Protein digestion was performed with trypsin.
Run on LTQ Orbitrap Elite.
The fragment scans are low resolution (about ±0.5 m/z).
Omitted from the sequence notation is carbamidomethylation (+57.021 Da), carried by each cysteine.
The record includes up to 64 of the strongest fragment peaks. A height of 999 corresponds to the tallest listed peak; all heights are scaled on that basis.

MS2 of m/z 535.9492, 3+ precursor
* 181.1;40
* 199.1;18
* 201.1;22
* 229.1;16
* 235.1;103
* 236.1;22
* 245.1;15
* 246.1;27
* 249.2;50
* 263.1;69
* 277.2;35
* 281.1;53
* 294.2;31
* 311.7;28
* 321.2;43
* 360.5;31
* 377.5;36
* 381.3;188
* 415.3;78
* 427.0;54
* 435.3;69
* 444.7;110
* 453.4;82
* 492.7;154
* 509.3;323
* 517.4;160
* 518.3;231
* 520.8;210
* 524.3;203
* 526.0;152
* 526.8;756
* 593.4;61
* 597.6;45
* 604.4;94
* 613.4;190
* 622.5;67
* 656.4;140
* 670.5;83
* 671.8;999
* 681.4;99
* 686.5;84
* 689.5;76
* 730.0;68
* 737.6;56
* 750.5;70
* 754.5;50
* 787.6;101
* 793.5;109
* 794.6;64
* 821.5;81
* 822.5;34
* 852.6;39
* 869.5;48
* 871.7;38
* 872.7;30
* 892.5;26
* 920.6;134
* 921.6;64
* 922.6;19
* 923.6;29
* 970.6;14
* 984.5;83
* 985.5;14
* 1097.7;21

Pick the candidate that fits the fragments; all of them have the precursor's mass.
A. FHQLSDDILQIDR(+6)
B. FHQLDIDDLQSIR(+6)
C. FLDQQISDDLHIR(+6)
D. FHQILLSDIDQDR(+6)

B
For the b and y ions, the match counts are 5 for A, 22 for B, 4 for C and 4 for D.

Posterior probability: 99%
Assignments:
y1 181.1
y2 294.2
y3 381.3
y4 509.3
y5 622.5
y5^2+ 311.7
y6 737.6
y7 852.6
y10^2+ 597.6
y12^2+ 730.0
b5^2+ 321.2
b6 754.5
b7 869.5
b7^2+ 435.3
b8 984.5
b8^2+ 492.7
b9 1097.7
y5-18 or b10-18^2+ 604.4
b10^2+ or a5 613.4
b8 iso1 985.5